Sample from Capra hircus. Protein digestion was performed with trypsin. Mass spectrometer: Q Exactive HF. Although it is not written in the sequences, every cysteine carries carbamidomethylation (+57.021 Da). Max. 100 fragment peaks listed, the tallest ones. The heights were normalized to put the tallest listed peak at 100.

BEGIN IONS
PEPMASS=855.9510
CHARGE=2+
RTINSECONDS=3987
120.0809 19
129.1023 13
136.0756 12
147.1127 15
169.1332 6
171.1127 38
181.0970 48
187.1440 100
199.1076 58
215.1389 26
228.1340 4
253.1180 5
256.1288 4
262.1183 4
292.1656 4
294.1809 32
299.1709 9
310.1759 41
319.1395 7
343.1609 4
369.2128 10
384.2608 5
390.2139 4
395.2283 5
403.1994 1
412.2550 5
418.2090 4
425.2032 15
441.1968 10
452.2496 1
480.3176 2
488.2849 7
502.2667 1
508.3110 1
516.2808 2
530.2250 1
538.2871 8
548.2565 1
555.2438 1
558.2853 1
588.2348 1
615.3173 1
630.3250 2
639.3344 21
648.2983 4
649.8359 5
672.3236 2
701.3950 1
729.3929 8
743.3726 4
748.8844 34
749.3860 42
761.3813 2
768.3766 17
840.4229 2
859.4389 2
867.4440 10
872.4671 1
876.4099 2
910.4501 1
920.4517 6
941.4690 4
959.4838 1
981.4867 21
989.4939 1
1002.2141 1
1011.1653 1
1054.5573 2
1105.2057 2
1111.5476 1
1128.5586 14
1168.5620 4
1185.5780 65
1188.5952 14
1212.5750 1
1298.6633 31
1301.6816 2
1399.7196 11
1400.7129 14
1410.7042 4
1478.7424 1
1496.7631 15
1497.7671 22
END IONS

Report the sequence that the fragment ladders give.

The precursor ion (m/z 855.9510, charge 2+) has a neutral mass of 1709.887 Da.

Reading the y ions from the C-terminus, with water plus a proton (19.018) as the start:
y1 147.1127: +128.0949 = K
y2 310.1759: +163.0632 = Y
y4 538.2871: +228.1112 = perhaps D + L/I, or E + V, or M + P (order unknown)
y5 639.3344: +101.0473 = T
y6 768.3766: +129.0422 = E
y7 867.4440: +99.0674 = V
y8 981.4867: +114.0427 = N
y9 1128.5586: +147.0719 = F
y10 1185.5780: +57.0194 = G
y11 1298.6633: +113.0853 = L/I
y12 1399.7196: +101.0563 = T
y13 1496.7631: +97.0435 = P
MH+ exceeds the last y ion by 214.13, corresponding to perhaps L/I + T (order unknown)

Reading, N- to C-terminus: <gap 214.13>PTLGFNVET<gap 228.1112>YK (unresolved stretches are given as masses). Mass does not tell L from I, so L stands for either.

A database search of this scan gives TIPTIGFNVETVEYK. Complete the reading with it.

The gap of 214.13 is TI, calculated 214.132.
The gap of 228.1112 is VE, calculated 228.111.
Calculated mass 1709.888 Da; observed 1709.887 Da.

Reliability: almost certain
Peaks accounted for: 120.08 = imm(F), 129.10 = y1-H2O, 136.08 = imm(Y), 147.11 = y1, 171.11 = IG internal, 181.10 = PT-H2O internal, 187.14 = a2, 199.11 = PT internal, 215.14 = b2, 262.12 = FN internal, 292.17 = y2-H2O, 294.18 = b3-H2O, 310.18 = y2, 319.14 = GFN internal, 343.16 = NVE internal, 369.21 = PTIG internal, 395.23 = b4-H2O, 418.21 = GFNV internal, 508.31 = b5-H2O, 516.28 = PTIGF internal, 538.29 = y4, 630.33 = PTIGFN internal, 639.33 = y5, 649.84 = y11++, 748.88 = y13++, 749.39 = y13++ isotope, 768.38 = y6, 867.44 = y7, 981.49 = y8, 1054.56 = b10-H2O, 1128.56 = y9, 1168.56 = y10-NH3, 1185.58 = y10, 1298.66 = y11, 1399.72 = y12, 1400.71 = y12 isotope, 1478.74 = y13-H2O, 1496.76 = y13, 1497.77 = y13 isotope